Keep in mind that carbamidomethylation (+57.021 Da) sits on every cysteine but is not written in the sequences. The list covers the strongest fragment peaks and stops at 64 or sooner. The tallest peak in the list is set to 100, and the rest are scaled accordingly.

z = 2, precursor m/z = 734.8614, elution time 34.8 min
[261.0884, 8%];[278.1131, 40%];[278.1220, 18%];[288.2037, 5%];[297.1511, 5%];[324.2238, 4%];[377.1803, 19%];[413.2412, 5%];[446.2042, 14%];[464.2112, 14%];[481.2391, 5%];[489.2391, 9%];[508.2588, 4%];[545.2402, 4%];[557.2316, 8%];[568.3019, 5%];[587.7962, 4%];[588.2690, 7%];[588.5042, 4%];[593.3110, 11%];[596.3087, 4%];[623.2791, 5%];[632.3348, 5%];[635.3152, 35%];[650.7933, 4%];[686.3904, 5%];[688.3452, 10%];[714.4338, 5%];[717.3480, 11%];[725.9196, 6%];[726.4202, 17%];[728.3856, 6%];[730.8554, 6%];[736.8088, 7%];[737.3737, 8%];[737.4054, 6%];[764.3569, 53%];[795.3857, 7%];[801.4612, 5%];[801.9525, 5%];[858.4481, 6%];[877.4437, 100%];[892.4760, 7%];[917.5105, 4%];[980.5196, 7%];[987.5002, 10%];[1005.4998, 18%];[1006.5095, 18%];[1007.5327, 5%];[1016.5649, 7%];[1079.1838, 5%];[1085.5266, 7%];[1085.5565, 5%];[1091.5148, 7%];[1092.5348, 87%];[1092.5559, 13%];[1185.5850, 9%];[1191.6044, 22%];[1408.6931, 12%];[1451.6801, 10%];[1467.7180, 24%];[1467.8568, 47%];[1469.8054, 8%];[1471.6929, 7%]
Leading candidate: YNVSQLEEW[+31.9898]LR
Reliability: 0.90
PTMs: dioxidation on W9
Theoretical neutral mass: 1467.6994 Da
Bonds covered: 7 of 10
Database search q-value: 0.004
Protein match: Unconventional myosin-Va (Myo5a, Q99104)
Location: 1719-1729
Protein's organism: Mus musculus
Precursor neutral mass: 1467.708 Da
Labelled peaks: 288.2037 y2, 635.3152 y4, 764.3569 y5, 877.4437 y6, 1005.4998 y7, 1092.5348 y8, 1191.6044 y9, 596.3087 y9²⁺, 278.1131 b2, 377.1803 b3, 464.2112 b4, 987.5002 y7-H2O, 587.7962 y9-NH3²⁺, 261.0884 b2-NH3, 446.2042 b4-H2O, 1006.5095 y7 M+1

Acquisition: Organism of origin: Mus musculus. Proteins interacting with YBX1 were immunoprecipitated from total lysate of mouse bone marrow myeloma cells using a YBX1 antibody and identified by mass spectrometry. Sample conditions: material: bone marrow myeloma cells; treatment: immunoprecipitation with anti-YBX1 antibody; extract: YBX1 immunoprecipitate, in-gel trypsin digest. The enzyme used for digestion was trypsin. MS/MS on Q Exactive HF, fragmentation by CID.